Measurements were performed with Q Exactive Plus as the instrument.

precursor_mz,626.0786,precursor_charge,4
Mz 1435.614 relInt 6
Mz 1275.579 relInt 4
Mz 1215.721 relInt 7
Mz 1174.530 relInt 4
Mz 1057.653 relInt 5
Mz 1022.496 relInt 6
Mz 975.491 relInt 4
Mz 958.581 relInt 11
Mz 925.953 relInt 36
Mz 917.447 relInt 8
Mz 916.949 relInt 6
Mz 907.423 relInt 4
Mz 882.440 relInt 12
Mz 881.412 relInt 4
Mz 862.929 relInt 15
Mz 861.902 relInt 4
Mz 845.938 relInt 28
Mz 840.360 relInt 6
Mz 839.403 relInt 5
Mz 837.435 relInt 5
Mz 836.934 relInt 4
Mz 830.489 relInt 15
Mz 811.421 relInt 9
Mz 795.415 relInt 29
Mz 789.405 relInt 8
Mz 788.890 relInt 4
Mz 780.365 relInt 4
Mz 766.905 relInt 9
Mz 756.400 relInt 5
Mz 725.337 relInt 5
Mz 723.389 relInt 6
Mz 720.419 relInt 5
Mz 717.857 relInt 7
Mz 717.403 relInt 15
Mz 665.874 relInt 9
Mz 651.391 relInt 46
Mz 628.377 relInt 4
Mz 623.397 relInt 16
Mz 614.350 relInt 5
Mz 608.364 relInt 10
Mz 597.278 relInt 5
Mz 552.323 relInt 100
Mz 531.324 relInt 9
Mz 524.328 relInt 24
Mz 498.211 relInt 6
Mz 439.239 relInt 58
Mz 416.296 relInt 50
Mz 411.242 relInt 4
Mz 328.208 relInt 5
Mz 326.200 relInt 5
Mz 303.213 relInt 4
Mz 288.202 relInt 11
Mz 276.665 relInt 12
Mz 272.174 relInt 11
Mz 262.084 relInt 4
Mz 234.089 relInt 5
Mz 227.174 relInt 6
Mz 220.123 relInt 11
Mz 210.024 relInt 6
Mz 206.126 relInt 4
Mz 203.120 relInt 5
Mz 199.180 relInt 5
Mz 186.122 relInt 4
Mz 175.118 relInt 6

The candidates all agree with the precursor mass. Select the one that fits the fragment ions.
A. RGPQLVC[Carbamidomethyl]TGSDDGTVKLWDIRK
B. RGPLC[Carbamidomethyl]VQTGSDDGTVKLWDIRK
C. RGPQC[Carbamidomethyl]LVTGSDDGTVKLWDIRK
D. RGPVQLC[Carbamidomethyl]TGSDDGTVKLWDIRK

Best fit: A
Matched b and y ions by option: 23 for A, 15 for B, 17 for C and 18 for D.

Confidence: 0.99
Fragment ions:
220.123 b4(2+)
234.089 internal-C[Carbamidomethyl]T-CO
262.084 internal-C[Carbamidomethyl]T
276.665 b5(2+)
303.213 y2
326.200 b6(2+)
411.242 a4
416.296 y3
439.239 b4
524.328 a5
531.324 y4
552.323 b5
608.364 y10(2+)
623.397 a6
651.391 b6
665.874 y11(2+)
717.403 y5
723.389 y12(2+)
766.905 y13(2+)
795.415 y14(2+)
811.421 b7
830.489 y6
836.934 y15-H2O(2+)
837.435 y15-H2O(2+) 13C
845.938 y15(2+)
916.949 y16-H2O(2+)
917.447 y16-NH3(2+)
925.953 y16(2+)
958.581 y7
975.491 y17(2+)
1057.653 y8
1215.721 y10